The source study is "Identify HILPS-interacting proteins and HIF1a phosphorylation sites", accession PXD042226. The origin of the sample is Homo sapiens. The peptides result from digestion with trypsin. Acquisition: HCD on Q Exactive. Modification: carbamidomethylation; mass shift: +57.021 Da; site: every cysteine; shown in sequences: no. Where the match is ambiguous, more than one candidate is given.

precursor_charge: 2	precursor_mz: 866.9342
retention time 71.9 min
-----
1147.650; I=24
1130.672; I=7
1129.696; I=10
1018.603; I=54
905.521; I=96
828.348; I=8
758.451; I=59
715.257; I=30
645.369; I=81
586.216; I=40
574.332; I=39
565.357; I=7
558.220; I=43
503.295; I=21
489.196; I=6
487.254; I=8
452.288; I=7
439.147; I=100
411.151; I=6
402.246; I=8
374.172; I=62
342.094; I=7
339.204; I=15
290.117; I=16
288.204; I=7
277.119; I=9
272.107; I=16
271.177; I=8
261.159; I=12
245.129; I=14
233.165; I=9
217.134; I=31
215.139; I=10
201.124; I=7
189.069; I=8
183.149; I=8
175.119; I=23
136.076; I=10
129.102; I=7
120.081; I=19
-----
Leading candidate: [-17.0265]-QDDPFELFIAATNIR
How sure: high, 99%
Modifications: cyclisation to pyroglutamate on the N-terminus; Chemical formula: C79H117N19O25; Calculated monoisotopic mass: 1731.8468 Da; Precursor mass error: +4.1 ppm; Intensity explained: 87%; Backbone bonds with an ion: 12 of 14; Observed mass: 1731.854 Da; Residues the ladder does not order: Q1-D3
Annotation: F immonium 120.081, y1 175.119, int PF-CO 217.134, int LF-CO 233.165, int PF 245.129, int LF 261.159, y2-NH3 271.177, int FE 277.119, y2 288.204, b3 342.094, int PFE 374.172, y3 402.246, a4 411.151, b4 439.147, int PFEL 487.254, int DPFE 489.196, y4 503.295, a5 558.220, y5 574.332, b5 586.216, y6 645.369, b6 715.257, y7 758.451, b7 828.348, y8 905.521, y9 1018.603, y10 1147.650